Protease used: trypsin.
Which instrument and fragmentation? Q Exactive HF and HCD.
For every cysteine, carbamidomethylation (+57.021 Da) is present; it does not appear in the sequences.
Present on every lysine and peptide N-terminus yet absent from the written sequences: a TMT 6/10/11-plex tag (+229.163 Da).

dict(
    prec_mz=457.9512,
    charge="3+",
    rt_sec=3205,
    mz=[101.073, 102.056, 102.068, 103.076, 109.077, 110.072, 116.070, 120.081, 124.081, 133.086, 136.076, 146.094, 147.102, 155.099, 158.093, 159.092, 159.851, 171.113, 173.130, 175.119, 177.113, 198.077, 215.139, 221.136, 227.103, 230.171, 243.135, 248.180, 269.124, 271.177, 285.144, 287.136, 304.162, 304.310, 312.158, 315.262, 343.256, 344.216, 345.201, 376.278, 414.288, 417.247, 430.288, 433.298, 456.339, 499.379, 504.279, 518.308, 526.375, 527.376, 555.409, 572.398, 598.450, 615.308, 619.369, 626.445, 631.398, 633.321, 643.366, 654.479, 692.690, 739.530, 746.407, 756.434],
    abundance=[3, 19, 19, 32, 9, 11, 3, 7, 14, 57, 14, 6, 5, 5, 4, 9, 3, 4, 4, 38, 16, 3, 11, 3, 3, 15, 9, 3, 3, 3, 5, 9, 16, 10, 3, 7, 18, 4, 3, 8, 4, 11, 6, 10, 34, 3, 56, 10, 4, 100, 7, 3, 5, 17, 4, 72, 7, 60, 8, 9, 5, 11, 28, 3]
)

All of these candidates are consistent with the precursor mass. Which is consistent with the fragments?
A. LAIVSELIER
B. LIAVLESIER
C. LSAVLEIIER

Answer B: LIAVLESIER. A count of matched b and y ions gives 8 for A, 11 for B and 5 for C.

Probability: 99%
What each peak is: 527.376 b(3) | 626.445 b(4) | 633.321 y(5) | 504.279 y(4) | 175.119 y(1) | 456.339 b(2) | 746.407 y(6) | 102.056 immonium E | 343.256 b(1) | 615.308 y(5)-H2O | 304.162 y(2) | 230.171 cleaved tag | 215.139 LE-CO internal | 739.530 b(5) | 417.247 y(3) | 243.135 LE internal | 287.136 y(2)-NH3 | 315.262 a(1) | 598.450 a(4) | 171.113 AV internal | 158.093 y(1)-NH3 | 499.379 a(3)